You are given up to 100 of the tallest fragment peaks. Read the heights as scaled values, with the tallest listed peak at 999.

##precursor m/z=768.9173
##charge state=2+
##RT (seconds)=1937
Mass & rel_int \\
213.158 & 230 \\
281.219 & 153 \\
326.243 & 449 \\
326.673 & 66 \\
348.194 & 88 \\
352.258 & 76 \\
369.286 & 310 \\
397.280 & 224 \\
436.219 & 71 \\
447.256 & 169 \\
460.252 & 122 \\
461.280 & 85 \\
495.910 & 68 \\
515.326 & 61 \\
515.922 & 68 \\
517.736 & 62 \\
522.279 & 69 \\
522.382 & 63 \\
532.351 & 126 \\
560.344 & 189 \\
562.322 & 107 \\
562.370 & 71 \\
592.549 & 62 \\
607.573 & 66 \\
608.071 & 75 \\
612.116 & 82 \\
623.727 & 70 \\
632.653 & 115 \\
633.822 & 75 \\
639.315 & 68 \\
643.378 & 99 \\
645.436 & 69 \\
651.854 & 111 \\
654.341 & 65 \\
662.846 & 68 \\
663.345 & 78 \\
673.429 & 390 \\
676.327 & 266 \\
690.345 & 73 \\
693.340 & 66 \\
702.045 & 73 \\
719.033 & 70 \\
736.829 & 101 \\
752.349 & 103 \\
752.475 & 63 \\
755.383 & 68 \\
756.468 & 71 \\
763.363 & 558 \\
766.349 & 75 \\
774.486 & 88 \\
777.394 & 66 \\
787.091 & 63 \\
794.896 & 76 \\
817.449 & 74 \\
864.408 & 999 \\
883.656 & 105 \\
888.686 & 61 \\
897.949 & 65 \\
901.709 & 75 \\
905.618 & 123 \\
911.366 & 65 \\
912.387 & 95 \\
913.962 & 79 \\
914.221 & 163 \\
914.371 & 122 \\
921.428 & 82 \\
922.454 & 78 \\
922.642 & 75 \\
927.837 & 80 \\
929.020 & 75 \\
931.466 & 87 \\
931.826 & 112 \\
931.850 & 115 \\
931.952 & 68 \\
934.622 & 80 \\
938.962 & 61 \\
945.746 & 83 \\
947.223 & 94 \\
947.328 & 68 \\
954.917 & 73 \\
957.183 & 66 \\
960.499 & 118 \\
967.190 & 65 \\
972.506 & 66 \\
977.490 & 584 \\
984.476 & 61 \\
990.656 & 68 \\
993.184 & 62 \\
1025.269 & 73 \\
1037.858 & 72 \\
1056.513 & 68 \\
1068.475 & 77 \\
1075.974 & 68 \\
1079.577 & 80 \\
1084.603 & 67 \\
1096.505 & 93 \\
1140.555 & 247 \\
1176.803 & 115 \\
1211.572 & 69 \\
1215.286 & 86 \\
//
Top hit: VLLAYLTSESSRPT, 99%
Error: +0.3 ppm; Cleavages seen: 8 of 13; Taxon: Mus musculus
Matched peaks: 460.252 is y4, 676.327 is y6, 763.363 is y7, 864.408 is y8, 977.490 is y9, 1140.555 is y10, 1211.572 is y11, 662.846 is y12++, 213.158 is b2, 326.243 is b3, 397.280 is b4, 560.344 is b5, 673.429 is b6, 774.486 is b7, 756.468 is b7-H2O, 651.854 is b12-H2O++, 369.286 is a4, 532.351 is a5, 645.436 is a6, 348.194 is int(LAY), 461.280 is int(LLAY), 663.345 is y12++ isotope

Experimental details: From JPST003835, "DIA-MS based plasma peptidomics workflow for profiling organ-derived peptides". Sample organism: Mus musculus. Conditions of this sample: material: plasma; extract: endogenous peptide extract. A protease was not used on the sample before the peptides were measured. The instrument was timsTOF HT.